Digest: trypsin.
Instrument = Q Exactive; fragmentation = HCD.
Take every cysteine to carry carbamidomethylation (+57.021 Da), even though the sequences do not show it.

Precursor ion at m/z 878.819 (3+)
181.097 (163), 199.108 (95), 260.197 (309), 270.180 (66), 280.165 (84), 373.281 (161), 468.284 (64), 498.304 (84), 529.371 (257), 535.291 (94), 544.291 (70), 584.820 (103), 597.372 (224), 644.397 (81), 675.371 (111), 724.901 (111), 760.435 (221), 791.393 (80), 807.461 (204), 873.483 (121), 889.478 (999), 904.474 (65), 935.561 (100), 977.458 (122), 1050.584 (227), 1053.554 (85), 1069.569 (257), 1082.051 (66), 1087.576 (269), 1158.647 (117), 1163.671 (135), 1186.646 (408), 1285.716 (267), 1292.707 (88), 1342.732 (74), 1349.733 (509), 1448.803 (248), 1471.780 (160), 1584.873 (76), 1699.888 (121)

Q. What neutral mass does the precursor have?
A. Result 2633.435 Da; calc: (m/z − 1.00728) × 3.

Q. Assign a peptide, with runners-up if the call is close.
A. {"IREVVYEPTVVGELDKYDGVLLK": "confident"}

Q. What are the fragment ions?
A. 181.097 internal PT-H2O | 199.108 internal PT | 260.197 y2 | 270.180 internal GVL | 373.281 y3 | 468.284 y8^2 | 498.304 b4 | 529.371 y5 | 535.291 b9-H2O^2 | 544.291 b9^2 | 584.820 b10-H2O^2 | 597.372 b5 | 644.397 y6 | 675.371 y12^2 | 724.901 y13^2 | 760.435 b6 | 807.461 y7 | 873.483 y16^2 | 889.478 b7 | 935.561 y8 | 1050.584 y9 | 1069.569 b9-H2O | 1082.051 b19^2 | 1087.576 b9 | 1158.647 a10 | 1163.671 y10 | 1186.646 b10 | 1285.716 b11 | 1292.707 y11 | 1342.732 b12 | 1349.733 y12 | 1448.803 y13 | 1471.780 b13 | 1584.873 b14 | 1699.888 b15